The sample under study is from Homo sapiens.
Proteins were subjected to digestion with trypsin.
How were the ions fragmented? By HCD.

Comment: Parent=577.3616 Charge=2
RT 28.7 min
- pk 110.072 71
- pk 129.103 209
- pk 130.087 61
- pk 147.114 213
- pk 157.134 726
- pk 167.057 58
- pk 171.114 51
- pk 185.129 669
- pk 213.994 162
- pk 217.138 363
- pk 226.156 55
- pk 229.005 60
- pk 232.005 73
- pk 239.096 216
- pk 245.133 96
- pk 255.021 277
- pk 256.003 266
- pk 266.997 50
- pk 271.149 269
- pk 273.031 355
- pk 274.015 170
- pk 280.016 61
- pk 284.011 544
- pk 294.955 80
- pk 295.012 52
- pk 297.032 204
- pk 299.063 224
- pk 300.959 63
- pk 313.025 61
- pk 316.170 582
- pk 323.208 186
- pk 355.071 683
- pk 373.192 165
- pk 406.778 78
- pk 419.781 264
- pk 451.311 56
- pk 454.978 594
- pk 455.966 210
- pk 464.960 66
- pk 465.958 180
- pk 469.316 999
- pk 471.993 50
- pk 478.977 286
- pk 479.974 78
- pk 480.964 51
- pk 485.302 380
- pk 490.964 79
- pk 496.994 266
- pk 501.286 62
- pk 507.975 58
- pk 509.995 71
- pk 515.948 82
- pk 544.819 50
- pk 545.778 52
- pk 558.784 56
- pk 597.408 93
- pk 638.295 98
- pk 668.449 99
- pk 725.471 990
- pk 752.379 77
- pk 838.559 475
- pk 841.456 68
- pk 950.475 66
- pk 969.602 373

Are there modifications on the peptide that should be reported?
None to report.

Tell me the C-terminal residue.
Lysine (K)

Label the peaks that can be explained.
y1 +K (147.11), y4 +PPK (469.32), y5 +K (597.41), y6 +A (668.45), y7 +G (725.47), y8 +L (838.56), y8(2+) (419.78), y9 +M (969.60), y9(2+) (485.30), b2 +AI (185.13), b3 +M (316.17), y1-H2O (129.10), y1-NH3 (130.09), a2 (157.13), internal LG (171.11), internal IM-CO (217.14), internal KP (226.16), internal IM (245.13), internal KPP (323.21), internal MLGA (373.19)

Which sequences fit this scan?
#1 AIMLGAKPPKK (99%)

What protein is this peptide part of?
40S small subunit processome assembly factor 1 (FSAF1, Q8NDD1), residues 196 to 206.